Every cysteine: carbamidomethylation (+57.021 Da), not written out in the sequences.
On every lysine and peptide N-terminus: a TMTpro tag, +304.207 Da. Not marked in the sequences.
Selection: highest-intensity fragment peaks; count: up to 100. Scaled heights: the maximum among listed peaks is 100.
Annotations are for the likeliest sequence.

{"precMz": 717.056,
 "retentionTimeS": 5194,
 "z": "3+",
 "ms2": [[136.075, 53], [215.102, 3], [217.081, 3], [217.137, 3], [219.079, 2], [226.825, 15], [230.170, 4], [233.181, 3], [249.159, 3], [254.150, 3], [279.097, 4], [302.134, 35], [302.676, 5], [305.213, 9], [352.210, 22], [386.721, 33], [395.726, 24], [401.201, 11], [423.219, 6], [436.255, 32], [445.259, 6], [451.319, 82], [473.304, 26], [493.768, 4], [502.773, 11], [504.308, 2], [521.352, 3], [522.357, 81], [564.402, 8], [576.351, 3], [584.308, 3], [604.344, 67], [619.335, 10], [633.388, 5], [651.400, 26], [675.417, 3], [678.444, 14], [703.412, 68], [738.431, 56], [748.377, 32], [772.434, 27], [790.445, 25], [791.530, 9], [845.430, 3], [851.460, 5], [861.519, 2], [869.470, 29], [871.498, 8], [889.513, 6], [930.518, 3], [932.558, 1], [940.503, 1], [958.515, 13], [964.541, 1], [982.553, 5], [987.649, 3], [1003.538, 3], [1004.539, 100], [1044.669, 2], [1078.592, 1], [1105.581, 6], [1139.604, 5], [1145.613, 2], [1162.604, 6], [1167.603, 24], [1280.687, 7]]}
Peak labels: 451.319 (y1 +K), 522.357 (y2 +A), 651.400 (y3 +E), 738.431 (y4 +S), 869.470 (y5 +M), 982.553 (y6 +L), 1145.613 (y7 +Y), 473.304 (b2 +PA), 604.344 (b3 +M), 703.412 (b4 +V), 790.445 (b5 +S), 889.513 (b6 +V), 1004.539 (b7 +D), 1167.603 (b8 +Y), 1280.687 (b9 +L), 633.388 (y3-H2O), 851.460 (y5-H2O), 964.541 (y6-H2O), 772.434 (b5-H2O), 871.498 (b6-H2O), 576.351 (a3), 675.417 (a4), 861.519 (a6), 1139.604 (a8), 215.102 (internal VD), 217.081 (internal SE), 219.079 (internal MS), 279.097 (internal DY), 302.134 (internal SVD), 401.201 (internal VSVD), 136.075 (imm. Y), 305.213 (intact tag)
Candidate peptides:
- PAMVSVDYLMSEAK | almost certain
Chemical formula: C83[13C]14H159N17[15N]4O28S2; Share of listed intensity explained: 72%; Organism: Bdellovibrio bacteriovorus

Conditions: Proteins were proteolysed with trypsin. Acquired on Orbitrap Fusion Lumos.